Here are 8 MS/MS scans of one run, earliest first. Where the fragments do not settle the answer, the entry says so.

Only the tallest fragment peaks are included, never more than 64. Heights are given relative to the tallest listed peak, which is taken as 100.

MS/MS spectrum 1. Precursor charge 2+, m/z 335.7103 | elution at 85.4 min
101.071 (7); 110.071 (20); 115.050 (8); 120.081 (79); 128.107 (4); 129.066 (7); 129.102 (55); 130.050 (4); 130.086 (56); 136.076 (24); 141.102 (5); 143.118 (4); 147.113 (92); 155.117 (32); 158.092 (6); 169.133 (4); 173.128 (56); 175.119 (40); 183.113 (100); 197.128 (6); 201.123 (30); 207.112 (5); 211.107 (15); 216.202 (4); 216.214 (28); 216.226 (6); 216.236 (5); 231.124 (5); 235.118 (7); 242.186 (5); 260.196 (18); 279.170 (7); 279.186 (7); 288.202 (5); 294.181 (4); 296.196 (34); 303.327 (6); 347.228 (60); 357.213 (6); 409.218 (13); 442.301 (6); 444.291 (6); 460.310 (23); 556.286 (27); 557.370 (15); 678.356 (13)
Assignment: unknown

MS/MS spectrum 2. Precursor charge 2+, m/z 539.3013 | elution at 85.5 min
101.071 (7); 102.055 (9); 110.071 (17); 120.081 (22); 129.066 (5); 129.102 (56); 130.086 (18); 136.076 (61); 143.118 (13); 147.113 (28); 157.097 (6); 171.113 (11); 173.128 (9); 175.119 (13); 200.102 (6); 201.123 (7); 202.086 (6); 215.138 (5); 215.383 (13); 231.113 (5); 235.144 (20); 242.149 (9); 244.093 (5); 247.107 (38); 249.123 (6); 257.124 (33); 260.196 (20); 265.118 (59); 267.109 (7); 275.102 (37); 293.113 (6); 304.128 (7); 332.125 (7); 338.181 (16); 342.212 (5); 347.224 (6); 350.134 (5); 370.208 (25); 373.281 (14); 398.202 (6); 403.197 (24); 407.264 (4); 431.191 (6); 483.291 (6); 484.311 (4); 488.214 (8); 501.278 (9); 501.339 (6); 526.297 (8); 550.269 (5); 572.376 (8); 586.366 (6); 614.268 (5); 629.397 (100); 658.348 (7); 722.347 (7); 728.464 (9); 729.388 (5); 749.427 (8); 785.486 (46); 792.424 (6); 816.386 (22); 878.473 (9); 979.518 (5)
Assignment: EYGVGAQILK
Assignment confidence: 0.50
Alternatives: EYGVGAQIIK (0.50)
Annotation (top candidate):
101.071 (7) imm Q; 102.055 (9) a1; 110.071 (17) unknown; 120.081 (22) unknown; 129.066 (5) int GA; 129.102 (56) y1-H2O; 130.086 (18) y1-NH3; 136.076 (61) imm Y; 143.118 (13) unknown; 147.113 (28) y1; 157.097 (6) int GV; 171.113 (11) unknown; 173.128 (9) unknown; 175.119 (13) unknown; 200.102 (6) int AQ; 201.123 (7) unknown; 202.086 (6) unknown; 215.138 (5) unknown; 215.383 (13) unknown; 231.113 (5) unknown; 235.144 (20) unknown; 242.149 (9) int QI; 244.093 (5) unknown; 247.107 (38) unknown; 249.123 (6) unknown; 257.124 (33) int GAQ; 260.196 (20) y2; 265.118 (59) a2; 267.109 (7) unknown; 275.102 (37) b2-H2O; 293.113 (6) b2; 304.128 (7) unknown; 332.125 (7) b3-H2O; 338.181 (16) unknown; 342.212 (5) unknown; 347.224 (6) unknown; 350.134 (5) b3; 370.208 (25) int GAQI; 373.281 (14) y3; 398.202 (6) unknown; 403.197 (24) unknown; 407.264 (4) unknown; 431.191 (6) b4-H2O; 483.291 (6) unknown; 484.311 (4) y4-NH3; 488.214 (8) b5-H2O; 501.278 (9) unknown; 501.339 (6) y4; 526.297 (8) unknown; 550.269 (5) unknown; 572.376 (8) y5; 586.366 (6) unknown; 614.268 (5) unknown; 629.397 (100) y6; 658.348 (7) unknown; 722.347 (7) unknown; 728.464 (9) y7; 729.388 (5) unknown; 749.427 (8) unknown; 785.486 (46) y8; 792.424 (6) unknown; 816.386 (22) unknown; 878.473 (9) unknown; 979.518 (5) unknown

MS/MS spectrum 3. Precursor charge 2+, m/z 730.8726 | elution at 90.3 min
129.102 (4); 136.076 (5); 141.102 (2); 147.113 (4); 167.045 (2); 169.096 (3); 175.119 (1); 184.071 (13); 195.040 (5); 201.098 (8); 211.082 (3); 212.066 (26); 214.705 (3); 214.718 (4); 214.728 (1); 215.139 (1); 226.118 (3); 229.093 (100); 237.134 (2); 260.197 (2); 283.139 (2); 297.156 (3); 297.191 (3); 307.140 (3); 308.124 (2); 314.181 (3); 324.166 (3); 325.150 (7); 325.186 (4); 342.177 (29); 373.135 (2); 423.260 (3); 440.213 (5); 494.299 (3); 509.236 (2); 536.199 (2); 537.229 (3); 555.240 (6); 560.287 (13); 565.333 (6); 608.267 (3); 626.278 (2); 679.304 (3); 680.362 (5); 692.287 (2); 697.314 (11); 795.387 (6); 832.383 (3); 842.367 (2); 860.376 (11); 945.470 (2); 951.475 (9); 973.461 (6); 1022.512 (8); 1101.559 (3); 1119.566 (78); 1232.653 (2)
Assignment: unassigned

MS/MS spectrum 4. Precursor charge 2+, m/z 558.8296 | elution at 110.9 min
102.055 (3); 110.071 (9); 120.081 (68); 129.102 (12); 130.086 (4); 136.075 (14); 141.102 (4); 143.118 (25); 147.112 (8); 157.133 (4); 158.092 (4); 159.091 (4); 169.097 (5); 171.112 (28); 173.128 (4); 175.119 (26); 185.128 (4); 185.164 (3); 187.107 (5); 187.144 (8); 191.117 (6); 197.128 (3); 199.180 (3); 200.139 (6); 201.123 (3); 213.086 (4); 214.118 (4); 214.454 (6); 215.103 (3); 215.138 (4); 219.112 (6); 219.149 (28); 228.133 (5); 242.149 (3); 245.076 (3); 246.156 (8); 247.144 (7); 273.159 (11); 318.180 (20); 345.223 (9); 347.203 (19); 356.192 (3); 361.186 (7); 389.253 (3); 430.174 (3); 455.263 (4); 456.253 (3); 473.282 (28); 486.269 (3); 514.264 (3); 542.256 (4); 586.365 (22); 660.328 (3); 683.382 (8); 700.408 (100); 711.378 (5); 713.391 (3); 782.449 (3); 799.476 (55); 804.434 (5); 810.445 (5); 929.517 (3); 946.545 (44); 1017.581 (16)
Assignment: VAFLNVQVAR
Assignment confidence: 0.98
Annotation:
102.055 (3) unknown; 110.071 (9) unknown; 120.081 (68) imm F; 129.102 (12) unknown; 130.086 (4) unknown; 136.075 (14) unknown; 141.102 (4) unknown; 143.118 (25) a2; 147.112 (8) unknown; 157.133 (4) unknown; 158.092 (4) y1-NH3; 159.091 (4) unknown; 169.097 (5) unknown; 171.112 (28) b2; 173.128 (4) unknown; 175.119 (26) y1; 185.128 (4) unknown; 185.164 (3) unknown; 187.107 (5) unknown; 187.144 (8) unknown; 191.117 (6) int AF-CO; 197.128 (3) unknown; 199.180 (3) unknown; 200.139 (6) int LN-CO; 201.123 (3) unknown; 213.086 (4) unknown; 214.118 (4) int NV; 214.454 (6) unknown; 215.103 (3) unknown; 215.138 (4) unknown; 219.112 (6) int AF; 219.149 (28) unknown; 228.133 (5) int LN; 242.149 (3) unknown; 245.076 (3) unknown; 246.156 (8) y2; 247.144 (7) unknown; 273.159 (11) unknown; 318.180 (20) b3; 345.223 (9) y3; 347.203 (19) unknown; 356.192 (3) unknown; 361.186 (7) unknown; 389.253 (3) unknown; 430.174 (3) unknown; 455.263 (4) int LNVQ; 456.253 (3) y4-NH3; 473.282 (28) y4; 486.269 (3) unknown; 514.264 (3) unknown; 542.256 (4) unknown; 586.365 (22) unknown; 660.328 (3) unknown; 683.382 (8) unknown; 700.408 (100) unknown; 711.378 (5) unknown; 713.391 (3) unknown; 782.449 (3) y7-NH3; 799.476 (55) y7; 804.434 (5) unknown; 810.445 (5) unknown; 929.517 (3) y8-NH3; 946.545 (44) y8; 1017.581 (16) y9

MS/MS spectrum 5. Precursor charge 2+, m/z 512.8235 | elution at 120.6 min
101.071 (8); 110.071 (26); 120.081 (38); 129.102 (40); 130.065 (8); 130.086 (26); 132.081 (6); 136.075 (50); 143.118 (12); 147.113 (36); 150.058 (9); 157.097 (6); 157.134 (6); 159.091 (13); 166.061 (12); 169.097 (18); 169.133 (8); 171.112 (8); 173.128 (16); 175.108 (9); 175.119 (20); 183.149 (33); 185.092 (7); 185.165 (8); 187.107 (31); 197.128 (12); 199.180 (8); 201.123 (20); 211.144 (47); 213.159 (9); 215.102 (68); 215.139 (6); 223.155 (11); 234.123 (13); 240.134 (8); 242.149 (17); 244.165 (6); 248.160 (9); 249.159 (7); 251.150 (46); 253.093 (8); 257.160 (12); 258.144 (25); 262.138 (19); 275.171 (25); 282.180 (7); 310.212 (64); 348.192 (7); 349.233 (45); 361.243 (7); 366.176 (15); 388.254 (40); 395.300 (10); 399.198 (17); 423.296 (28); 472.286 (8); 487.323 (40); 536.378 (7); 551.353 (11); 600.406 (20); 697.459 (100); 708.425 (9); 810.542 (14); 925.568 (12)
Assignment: VDLPIVIQK
Assignment confidence: 0.99
Annotation:
101.071 (8) imm Q; 110.071 (26) unknown; 120.081 (38) unknown; 129.102 (40) y1-H2O; 130.065 (8) unknown; 130.086 (26) y1-NH3; 132.081 (6) unknown; 136.075 (50) unknown; 143.118 (12) unknown; 147.113 (36) y1; 150.058 (9) unknown; 157.097 (6) unknown; 157.134 (6) unknown; 159.091 (13) unknown; 166.061 (12) unknown; 169.097 (18) unknown; 169.133 (8) unknown; 171.112 (8) unknown; 173.128 (16) unknown; 175.108 (9) unknown; 175.119 (20) unknown; 183.149 (33) unknown; 185.092 (7) unknown; 185.165 (8) unknown; 187.107 (31) a2; 197.128 (12) unknown; 199.180 (8) unknown; 201.123 (20) unknown; 211.144 (47) unknown; 213.159 (9) unknown; 215.102 (68) b2; 215.139 (6) unknown; 223.155 (11) unknown; 234.123 (13) unknown; 240.134 (8) unknown; 242.149 (17) unknown; 244.165 (6) y4²⁺; 248.160 (9) unknown; 249.159 (7) unknown; 251.150 (46) unknown; 253.093 (8) unknown; 257.160 (12) y2-H2O; 258.144 (25) y2-NH3; 262.138 (19) unknown; 275.171 (25) y2; 282.180 (7) unknown; 310.212 (64) int PIV; 348.192 (7) unknown; 349.233 (45) y6²⁺; 361.243 (7) unknown; 366.176 (15) unknown; 388.254 (40) y3; 395.300 (10) unknown; 399.198 (17) unknown; 423.296 (28) int LPIV; 472.286 (8) unknown; 487.323 (40) y4; 536.378 (7) unknown; 551.353 (11) int PIVIQ; 600.406 (20) y5; 697.459 (100) y6; 708.425 (9) unknown; 810.542 (14) y7; 925.568 (12) y8

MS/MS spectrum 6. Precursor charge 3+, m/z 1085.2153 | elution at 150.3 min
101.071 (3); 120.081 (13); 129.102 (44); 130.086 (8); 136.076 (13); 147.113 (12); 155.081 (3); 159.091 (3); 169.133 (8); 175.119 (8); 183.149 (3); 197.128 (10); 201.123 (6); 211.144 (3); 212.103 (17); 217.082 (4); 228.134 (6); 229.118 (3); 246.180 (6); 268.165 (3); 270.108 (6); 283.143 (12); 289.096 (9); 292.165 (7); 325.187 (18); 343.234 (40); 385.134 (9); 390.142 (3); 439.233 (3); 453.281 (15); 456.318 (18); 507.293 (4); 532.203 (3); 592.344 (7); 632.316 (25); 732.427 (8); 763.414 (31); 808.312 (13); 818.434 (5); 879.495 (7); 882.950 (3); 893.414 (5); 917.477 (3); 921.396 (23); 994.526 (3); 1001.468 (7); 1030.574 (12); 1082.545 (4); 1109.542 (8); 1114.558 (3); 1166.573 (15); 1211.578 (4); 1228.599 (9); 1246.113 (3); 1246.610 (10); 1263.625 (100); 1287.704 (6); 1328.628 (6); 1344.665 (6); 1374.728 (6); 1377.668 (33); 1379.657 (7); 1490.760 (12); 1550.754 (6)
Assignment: none found

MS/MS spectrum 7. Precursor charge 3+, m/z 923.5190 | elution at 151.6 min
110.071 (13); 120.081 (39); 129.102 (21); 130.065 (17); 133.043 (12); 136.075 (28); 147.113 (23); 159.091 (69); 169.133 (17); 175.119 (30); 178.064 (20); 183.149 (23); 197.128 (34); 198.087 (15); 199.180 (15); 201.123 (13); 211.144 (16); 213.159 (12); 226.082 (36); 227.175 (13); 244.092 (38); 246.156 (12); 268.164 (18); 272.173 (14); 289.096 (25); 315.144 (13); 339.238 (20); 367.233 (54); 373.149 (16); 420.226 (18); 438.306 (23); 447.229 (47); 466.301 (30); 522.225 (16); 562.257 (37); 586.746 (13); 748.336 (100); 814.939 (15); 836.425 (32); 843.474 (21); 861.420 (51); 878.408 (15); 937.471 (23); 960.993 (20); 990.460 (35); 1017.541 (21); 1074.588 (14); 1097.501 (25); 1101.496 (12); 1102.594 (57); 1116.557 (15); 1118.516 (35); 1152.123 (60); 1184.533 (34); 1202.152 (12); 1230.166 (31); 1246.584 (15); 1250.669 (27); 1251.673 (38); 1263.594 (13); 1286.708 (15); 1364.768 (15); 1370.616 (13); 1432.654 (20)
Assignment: VPLGVVGIIYESRPNVTIDAAALC(+57.02)LK
Assignment confidence: 0.90
Annotation:
110.071 (13) unknown; 120.081 (39) unknown; 129.102 (21) y1-H2O; 130.065 (17) unknown; 133.043 (12) imm C(cam); 136.075 (28) imm Y; 147.113 (23) y1; 159.091 (69) unknown; 169.133 (17) a2; 175.119 (30) unknown; 178.064 (20) unknown; 183.149 (23) unknown; 197.128 (34) b2; 198.087 (15) unknown; 199.180 (15) unknown; 201.123 (13) unknown; 211.144 (16) unknown; 213.159 (12) unknown; 226.082 (36) unknown; 227.175 (13) unknown; 244.092 (38) unknown; 246.156 (12) unknown; 268.164 (18) int PLG; 272.173 (14) unknown; 289.096 (25) unknown; 315.144 (13) unknown; 339.238 (20) a4; 367.233 (54) b4; 373.149 (16) unknown; 420.226 (18) y3; 438.306 (23) a5; 447.229 (47) unknown; 466.301 (30) b5; 522.225 (16) unknown; 562.257 (37) unknown; 586.746 (13) unknown; 748.336 (100) unknown; 814.939 (15) y15²⁺; 836.425 (32) unknown; 843.474 (21) unknown; 861.420 (51) unknown; 878.408 (15) unknown; 937.471 (23) unknown; 960.993 (20) y17²⁺; 990.460 (35) unknown; 1017.541 (21) y18²⁺; 1074.588 (14) b21-NH3²⁺; 1097.501 (25) unknown; 1101.496 (12) unknown; 1102.594 (57) y20²⁺; 1116.557 (15) unknown; 1118.516 (35) unknown; 1152.123 (60) y21²⁺; 1184.533 (34) unknown; 1202.152 (12) unknown; 1230.166 (31) y23²⁺; 1246.584 (15) unknown; 1250.669 (27) unknown; 1251.673 (38) unknown; 1263.594 (13) unknown; 1286.708 (15) y24²⁺; 1364.768 (15) unknown; 1370.616 (13) unknown; 1432.654 (20) unknown

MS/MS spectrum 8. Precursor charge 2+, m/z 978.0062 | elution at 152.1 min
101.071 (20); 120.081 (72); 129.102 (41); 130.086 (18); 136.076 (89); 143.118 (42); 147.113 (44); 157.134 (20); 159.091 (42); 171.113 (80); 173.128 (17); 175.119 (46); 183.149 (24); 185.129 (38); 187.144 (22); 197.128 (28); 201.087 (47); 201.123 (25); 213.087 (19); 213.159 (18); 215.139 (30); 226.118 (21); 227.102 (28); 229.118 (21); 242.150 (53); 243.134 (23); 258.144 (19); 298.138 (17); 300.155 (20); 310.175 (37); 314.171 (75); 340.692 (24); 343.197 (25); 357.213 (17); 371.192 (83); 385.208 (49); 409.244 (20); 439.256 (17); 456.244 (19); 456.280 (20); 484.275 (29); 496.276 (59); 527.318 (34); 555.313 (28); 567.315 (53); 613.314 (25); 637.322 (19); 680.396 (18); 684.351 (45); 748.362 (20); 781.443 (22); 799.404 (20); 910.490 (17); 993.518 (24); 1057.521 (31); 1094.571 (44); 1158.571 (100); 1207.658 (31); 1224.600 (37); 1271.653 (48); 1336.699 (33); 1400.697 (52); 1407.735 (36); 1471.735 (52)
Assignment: AVAELSEITMETIASVYK
Assignment confidence: 0.99
Annotation:
101.071 (20) unknown; 120.081 (72) unknown; 129.102 (41) y1-H2O; 130.086 (18) y1-NH3; 136.076 (89) imm Y; 143.118 (42) a2; 147.113 (44) y1; 157.134 (20) unknown; 159.091 (42) unknown; 171.113 (80) b2; 173.128 (17) unknown; 175.119 (46) unknown; 183.149 (24) unknown; 185.129 (38) unknown; 187.144 (22) unknown; 197.128 (28) unknown; 201.087 (47) unknown; 201.123 (25) unknown; 213.087 (19) unknown; 213.159 (18) unknown; 215.139 (30) unknown; 226.118 (21) unknown; 227.102 (28) unknown; 229.118 (21) unknown; 242.150 (53) b3; 243.134 (23) unknown; 258.144 (19) int ASV; 298.138 (17) unknown; 300.155 (20) int VAE; 310.175 (37) y2; 314.171 (75) int AEL; 340.692 (24) unknown; 343.197 (25) a4; 357.213 (17) unknown; 371.192 (83) b4; 385.208 (49) unknown; 409.244 (20) y3; 439.256 (17) unknown; 456.244 (19) unknown; 456.280 (20) a5; 484.275 (29) b5; 496.276 (59) y4; 527.318 (34) unknown; 555.313 (28) unknown; 567.315 (53) y5; 613.314 (25) unknown; 637.322 (19) unknown; 680.396 (18) y6; 684.351 (45) unknown; 748.362 (20) unknown; 781.443 (22) y7; 799.404 (20) unknown; 910.490 (17) y8; 993.518 (24) unknown; 1057.521 (31) unknown; 1094.571 (44) unknown; 1158.571 (100) unknown; 1207.658 (31) unknown; 1224.600 (37) unknown; 1271.653 (48) unknown; 1336.699 (33) unknown; 1400.697 (52) unknown; 1407.735 (36) unknown; 1471.735 (52) y13

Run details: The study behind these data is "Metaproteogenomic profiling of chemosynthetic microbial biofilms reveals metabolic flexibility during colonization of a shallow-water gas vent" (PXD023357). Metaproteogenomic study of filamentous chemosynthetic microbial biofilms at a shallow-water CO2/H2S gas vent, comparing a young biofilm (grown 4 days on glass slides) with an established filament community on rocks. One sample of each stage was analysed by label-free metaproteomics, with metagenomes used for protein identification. Recorded for this sample: organism: microbial mat metagenome (Epsilon- and Gammaproteobacteria); material: filamentous microbial biofilm; setting: shallow-water marine gas vent, about 3 m depth; extract: total protein, Laemmli buffer and urea, in-gel trypsin digest; method: label-free nanoLC-MS/MS, C18, Q Exactive HF, data-dependent acquisition. enzyme=trypsin.